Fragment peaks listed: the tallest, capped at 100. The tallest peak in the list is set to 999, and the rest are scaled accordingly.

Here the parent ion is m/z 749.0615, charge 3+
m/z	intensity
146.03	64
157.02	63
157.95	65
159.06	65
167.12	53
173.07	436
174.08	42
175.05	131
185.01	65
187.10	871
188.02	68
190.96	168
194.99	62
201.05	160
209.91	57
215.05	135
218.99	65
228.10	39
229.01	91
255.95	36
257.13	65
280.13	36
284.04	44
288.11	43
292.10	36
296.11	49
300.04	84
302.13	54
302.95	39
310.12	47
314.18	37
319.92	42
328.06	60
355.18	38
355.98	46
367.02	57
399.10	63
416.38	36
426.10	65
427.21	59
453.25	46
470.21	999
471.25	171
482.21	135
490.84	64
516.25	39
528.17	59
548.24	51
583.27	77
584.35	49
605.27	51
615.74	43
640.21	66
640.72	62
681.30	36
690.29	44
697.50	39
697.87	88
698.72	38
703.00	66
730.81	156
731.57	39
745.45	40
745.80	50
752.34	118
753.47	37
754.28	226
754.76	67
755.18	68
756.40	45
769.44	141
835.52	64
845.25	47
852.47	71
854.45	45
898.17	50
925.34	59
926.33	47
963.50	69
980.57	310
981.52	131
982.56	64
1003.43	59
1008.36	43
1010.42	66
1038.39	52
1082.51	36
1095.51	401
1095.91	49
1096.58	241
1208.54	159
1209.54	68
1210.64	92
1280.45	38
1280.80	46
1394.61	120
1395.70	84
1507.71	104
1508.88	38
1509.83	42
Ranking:
1. GLLDVLPKNSLEDLTAEDFR, 55%
Precursor neutral mass: 2244.163 Da
Assigned peaks: 470.21 = a5, 1095.51 = y9, 754.28 = b14^2, 1208.54 = y10, 769.44 = y13^2, 175.05 = y1, 1394.61 = b13, 1507.71 = b14, 697.87 = b13^2, 1395.70 = b13 isotope, 1209.54 = y10 isotope, 157.02 = y1-18, 399.10 = b4, 1508.88 = b14 isotope

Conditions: Cleavage enzyme: trypsin. Ions fragmented via HCD. Expect fragment mass errors of up to 0.5 m/z.